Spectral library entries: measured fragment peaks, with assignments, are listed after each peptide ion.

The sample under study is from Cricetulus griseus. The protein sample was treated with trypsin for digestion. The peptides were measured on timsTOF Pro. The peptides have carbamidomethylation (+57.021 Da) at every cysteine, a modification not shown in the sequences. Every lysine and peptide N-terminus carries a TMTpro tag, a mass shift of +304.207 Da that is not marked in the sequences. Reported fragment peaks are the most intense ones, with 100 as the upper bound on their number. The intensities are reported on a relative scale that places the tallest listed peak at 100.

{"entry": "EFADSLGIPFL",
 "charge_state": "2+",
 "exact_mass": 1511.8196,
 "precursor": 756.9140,
 "mass": [1553.886, 1470.766, 1426.430, 1424.915, 1137.605, 1122.656, 1109.622, 1091.583, 1067.564, 1033.380, 1026.540, 1024.523, 1016.559, 1006.549, 1005.559, 967.506, 959.513, 949.498, 942.561, 917.558, 879.510, 876.477, 866.505, 863.434, 854.420, 853.431, 838.451, 836.402, 828.436, 826.421, 794.431, 779.451, 767.387, 729.534, 724.422, 696.443, 690.884, 678.378, 670.376, 652.363, 644.379, 623.349, 614.386, 581.327, 553.328, 540.790, 511.171, 496.183, 489.254, 487.256, 483.688, 475.756, 475.255, 468.249, 461.756, 451.320, 445.773, 435.262, 429.737, 427.714, 427.222, 418.290, 418.212, 416.218, 408.242, 403.221, 389.735, 376.222, 360.153, 357.249, 345.708, 343.146, 333.084, 319.130, 317.157, 313.128, 285.142, 279.173, 277.095, 267.291, 263.275, 259.265, 255.250, 253.245, 249.139, 244.132, 217.134, 187.070, 185.160, 185.093, 178.098, 173.131, 171.115, 161.128, 143.120, 141.073, 136.079, 121.087, 120.082, 103.057],
 "abundance": [5, 3, 2, 3, 11, 2, 6, 1, 1, 1, 2, 100, 2, 3, 1, 13, 2, 4, 2, 1, 2, 4, 3, 2, 29, 2, 3, 8, 2, 2, 2, 2, 40, 2, 2, 2, 1, 2, 2, 9, 2, 2, 4, 5, 3, 2, 1, 2, 8, 2, 1, 3, 2, 1, 2, 2, 1, 2, 2, 2, 1, 8, 4, 2, 2, 4, 2, 21, 1, 2, 1, 4, 2, 2, 10, 4, 2, 8, 2, 68, 68, 61, 59, 49, 3, 1, 24, 2, 1, 6, 2, 2, 2, 2, 5, 3, 6, 5, 90, 3],
 "annotation": ["", "", "", "", "b8", "", "", "", "", "", "", "b7", "", "", "", "b6", "", "b6-H2O", "", "", "", "", "", "", "b5", "", "", "b5-H2O", "", "a5", "", "", "b4", "", "", "", "", "", "", "b3", "", "", "", "b2", "a2", "", "", "", "", "", "", "", "", "", "", "", "", "", "", "", "", "", "", "", "", "", "", "y3", "", "", "", "", "", "", "", "", "", "y2", "", "", "", "", "", "", "", "", "", "", "", "", "", "", "", "", "", "", "", "imm(F) isotope", "imm(F)", ""]}
Certainty: very high, 99%

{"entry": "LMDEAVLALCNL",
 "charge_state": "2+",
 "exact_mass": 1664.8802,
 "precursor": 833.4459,
 "mass": [1597.881, 1530.827, 1339.688, 1325.772, 1259.706, 1232.712, 1147.635, 1145.544, 1120.609, 1092.562, 1081.534, 1076.598, 1001.526, 998.518, 981.517, 963.511, 962.508, 945.502, 935.526, 927.475, 927.148, 903.491, 875.510, 867.542, 864.444, 835.515, 816.413, 809.902, 795.438, 793.404, 775.296, 770.524, 768.955, 767.413, 750.474, 717.441, 701.488, 689.281, 682.378, 676.384, 664.366, 651.286, 628.352, 623.327, 611.332, 596.329, 591.332, 588.403, 588.294, 576.299, 551.135, 549.335, 540.802, 508.819, 503.271, 499.270, 481.766, 474.777, 460.192, 418.302, 406.176, 401.248, 399.270, 396.724, 389.150, 371.280, 369.175, 349.224, 309.211, 281.182, 277.136, 265.284, 263.277, 261.265, 257.256, 255.250, 251.250, 246.136, 245.079, 239.156, 232.158, 230.174, 229.115, 219.124, 213.160, 212.096, 205.079, 203.098, 198.620, 197.129, 187.111, 183.134, 173.134, 169.119, 166.086, 157.131, 156.078, 136.076, 121.086, 116.018],
 "abundance": [4, 2, 2, 3, 4, 4, 28, 5, 2, 5, 2, 42, 2, 2, 3, 100, 2, 3, 4, 2, 2, 2, 4, 3, 95, 2, 2, 2, 2, 30, 3, 4, 2, 3, 2, 3, 3, 2, 2, 2, 10, 2, 2, 2, 2, 2, 3, 2, 2, 2, 3, 3, 2, 2, 2, 2, 4, 2, 2, 4, 6, 2, 3, 2, 8, 4, 10, 4, 6, 7, 4, 43, 56, 54, 42, 50, 53, 2, 2, 8, 2, 2, 3, 4, 2, 4, 2, 6, 2, 2, 4, 8, 3, 5, 6, 19, 4, 12, 3, 8],
 "annotation": ["", "", "", "", "", "", "b8", "", "", "", "", "b7", "", "", "", "b6", "", "b6-H2O", "", "", "", "", "", "", "b5", "", "", "", "", "b4", "", "", "", "", "", "", "", "", "", "", "b3", "", "", "", "", "", "", "", "", "", "", "b2", "", "", "", "", "", "", "", "b1", "y3", "", "", "", "y3-NH3", "", "", "", "", "", "", "", "", "", "", "", "", "", "", "", "", "", "y2-NH3", "", "", "", "", "", "", "", "", "", "", "", "", "", "", "", "", ""]}
Certainty: very high, 99%

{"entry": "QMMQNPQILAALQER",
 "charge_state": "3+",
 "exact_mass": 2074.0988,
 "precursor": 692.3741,
 "mass": [2388.155, 1565.855, 1467.765, 1382.716, 1263.683, 1253.706, 1145.549, 1141.666, 1138.659, 1041.606, 1024.575, 937.454, 920.432, 913.545, 911.529, 909.457, 892.448, 890.447, 888.440, 843.523, 840.437, 826.407, 823.412, 800.461, 795.419, 775.353, 747.456, 712.397, 695.350, 694.354, 687.376, 684.363, 677.397, 667.360, 648.363, 646.309, 618.366, 616.337, 610.337, 604.379, 602.381, 601.813, 578.295, 566.337, 564.312, 562.304, 561.812, 559.280, 548.364, 545.306, 536.317, 517.757, 513.316, 495.248, 451.317, 433.273, 432.273, 425.162, 423.205, 415.193, 405.280, 398.169, 397.358, 395.240, 393.242, 369.256, 365.261, 361.127, 345.268, 341.246, 340.167, 337.234, 333.163, 322.201, 315.169, 313.250, 311.217, 306.114, 267.292, 265.283, 261.266, 257.251, 255.250, 253.243, 242.135, 235.122, 230.155, 229.166, 227.171, 201.134, 195.080, 185.128, 175.121, 159.092, 143.088, 136.068, 120.080, 116.071, 110.073, 104.056],
 "abundance": [3, 6, 3, 9, 3, 6, 8, 3, 26, 16, 8, 38, 6, 51, 6, 6, 4, 3, 3, 7, 7, 3, 37, 81, 7, 3, 4, 4, 48, 2, 52, 2, 8, 14, 3, 3, 8, 18, 5, 3, 3, 3, 3, 5, 72, 6, 4, 3, 2, 6, 7, 6, 2, 3, 23, 39, 3, 3, 5, 4, 8, 3, 4, 9, 4, 4, 6, 8, 6, 3, 3, 8, 9, 4, 20, 27, 3, 3, 100, 96, 97, 97, 95, 72, 3, 4, 3, 27, 7, 9, 12, 29, 22, 7, 11, 17, 17, 10, 14, 8],
 "annotation": ["", "", "", "", "", "", "b7-NH3", "", "y10", "y9", "y9-NH3", "b5", "b5-NH3", "y8", "", "a5", "", "", "", "", "", "", "b4", "y7", "a4", "", "", "", "b3", "", "y6", "", "", "a3", "", "", "", "y5", "", "", "", "", "", "", "b2", "", "", "", "", "y4", "a2", "", "", "", "", "b1", "", "", "", "y3-NH3", "a1", "", "", "", "", "", "", "", "", "", "", "", "", "", "", "", "", "", "", "", "", "", "", "", "", "", "", "", "", "", "", "", "y1", "", "", "", "", "", "", ""]}
Certainty: very high, 99%

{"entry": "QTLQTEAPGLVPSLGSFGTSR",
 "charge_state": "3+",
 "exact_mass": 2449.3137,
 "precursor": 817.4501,
 "mass": [2454.422, 1636.993, 1631.882, 1603.752, 1374.745, 1345.717, 1220.667, 1148.122, 1107.583, 1100.602, 1076.589, 1075.582, 1013.570, 1008.511, 1005.555, 990.490, 988.538, 985.549, 959.550, 911.456, 903.471, 876.510, 861.502, 858.501, 854.484, 840.458, 824.434, 806.442, 800.480, 800.358, 781.400, 775.460, 759.884, 755.438, 735.396, 723.422, 713.447, 711.341, 688.404, 679.366, 650.350, 647.407, 646.409, 621.342, 620.413, 603.254, 601.364, 589.304, 578.324, 575.357, 571.350, 565.276, 546.294, 534.319, 516.307, 494.274, 471.239, 433.272, 418.298, 405.201, 401.217, 393.146, 389.168, 376.150, 369.182, 367.223, 337.188, 317.192, 313.187, 287.150, 285.133, 268.164, 265.284, 261.269, 259.264, 257.258, 255.250, 253.237, 229.159, 217.133, 213.046, 212.101, 207.113, 205.095, 202.113, 201.136, 199.116, 186.100, 183.118, 181.095, 177.081, 175.121, 173.130, 171.096, 167.083, 158.101, 155.084, 136.077, 120.081, 119.068],
 "abundance": [10, 9, 7, 3, 8, 4, 3, 4, 10, 4, 21, 3, 7, 100, 15, 7, 3, 3, 4, 8, 3, 10, 3, 4, 3, 3, 4, 4, 3, 4, 3, 24, 3, 3, 8, 3, 3, 7, 4, 3, 3, 27, 3, 4, 3, 4, 3, 6, 3, 3, 3, 3, 3, 15, 3, 12, 5, 5, 3, 4, 6, 3, 6, 3, 10, 3, 5, 14, 16, 4, 10, 4, 70, 73, 76, 78, 80, 61, 6, 3, 3, 6, 5, 4, 3, 8, 6, 7, 5, 5, 6, 13, 15, 16, 9, 5, 56, 18, 21, 5],
 "annotation": ["", "", "", "", "y14", "", "y12", "", "y11", "", "b7", "", "", "y10", "b6", "y10-H2O", "b6-NH3", "", "", "y9", "", "b5", "", "b5-H2O", "", "", "y8", "", "", "", "", "b4", "", "", "", "", "", "y7", "", "y14-NH3++", "", "b3", "", "", "", "", "", "", "", "", "", "", "", "b2", "b2-H2O", "", "", "b1", "", "", "", "", "", "", "", "", "", "", "", "", "", "PGL internal", "", "", "", "", "", "", "", "", "", "", "", "", "", "", "", "", "", "", "", "y1", "", "", "", "", "", "", "imm(F)", ""]}
Certainty: high, 90%